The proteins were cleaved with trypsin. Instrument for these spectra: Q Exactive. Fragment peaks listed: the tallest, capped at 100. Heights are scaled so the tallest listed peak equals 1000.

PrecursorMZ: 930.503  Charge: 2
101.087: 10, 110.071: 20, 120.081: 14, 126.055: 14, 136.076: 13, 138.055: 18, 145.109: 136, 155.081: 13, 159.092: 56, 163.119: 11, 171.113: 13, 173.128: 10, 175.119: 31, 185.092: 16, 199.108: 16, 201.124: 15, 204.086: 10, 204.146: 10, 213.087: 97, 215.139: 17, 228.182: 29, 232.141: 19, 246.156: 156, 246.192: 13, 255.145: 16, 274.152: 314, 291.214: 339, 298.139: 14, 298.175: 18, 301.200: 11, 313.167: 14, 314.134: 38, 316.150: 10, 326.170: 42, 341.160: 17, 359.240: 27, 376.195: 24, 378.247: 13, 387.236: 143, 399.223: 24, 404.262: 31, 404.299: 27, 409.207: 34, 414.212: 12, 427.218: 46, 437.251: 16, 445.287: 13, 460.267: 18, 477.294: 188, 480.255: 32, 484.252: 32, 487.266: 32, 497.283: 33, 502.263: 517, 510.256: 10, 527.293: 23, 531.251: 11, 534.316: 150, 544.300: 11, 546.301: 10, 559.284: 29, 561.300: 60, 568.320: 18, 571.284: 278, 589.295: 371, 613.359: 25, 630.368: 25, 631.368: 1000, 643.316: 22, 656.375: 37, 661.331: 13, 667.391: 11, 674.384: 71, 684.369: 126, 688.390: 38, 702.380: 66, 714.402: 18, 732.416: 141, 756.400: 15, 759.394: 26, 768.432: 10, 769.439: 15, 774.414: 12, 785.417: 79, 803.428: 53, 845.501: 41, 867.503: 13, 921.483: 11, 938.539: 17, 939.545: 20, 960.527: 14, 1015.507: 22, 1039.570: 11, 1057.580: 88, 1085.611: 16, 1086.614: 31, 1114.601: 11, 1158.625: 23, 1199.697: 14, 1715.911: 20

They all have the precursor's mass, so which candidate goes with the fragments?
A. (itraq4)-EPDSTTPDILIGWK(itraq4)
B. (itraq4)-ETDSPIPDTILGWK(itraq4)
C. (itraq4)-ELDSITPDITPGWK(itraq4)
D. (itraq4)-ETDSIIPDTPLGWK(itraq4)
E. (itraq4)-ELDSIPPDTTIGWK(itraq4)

C, which is (itraq4)-ELDSITPDITPGWK(itraq4). Totals of matched b and y ions: 4 for A, 4 for B, 16 for C, 9 for D and 9 for E.

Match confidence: near certain, 99%
Matched peaks:
145.109: tag ion
155.081: PG internal
159.092: immonium W
171.113: TP-CO internal
173.128: SI-CO internal
185.092: PD-CO internal
199.108: TP internal
201.124: SI internal
213.087: PD internal
215.139: IT internal
246.156: a1+
274.152: b1+
291.214: y1+
298.139: LDS-H2O internal
314.134: TPD internal
316.150: LDS internal
326.170: PDI internal
341.160: PGW internal
359.240: a2+
387.236: b2+
399.223: SITP internal
427.218: ITPD internal
460.267: y2-NH3+
477.294: y2+
484.252: b3-H2O+
502.263: b3+
534.316: y3+
561.300: a4+
571.284: b4-H2O+
589.295: b4+
613.359: y4-H2O+
631.368: y4+
674.384: a5+
684.369: b5-H2O+
702.380: b5+
714.402: y5-H2O+
732.416: y5+
785.417: b6-H2O+
803.428: b6+
845.501: y6+
960.527: y7+
1015.507: b8+
1039.570: y8-H2O+
1057.580: y8+
1158.625: y9+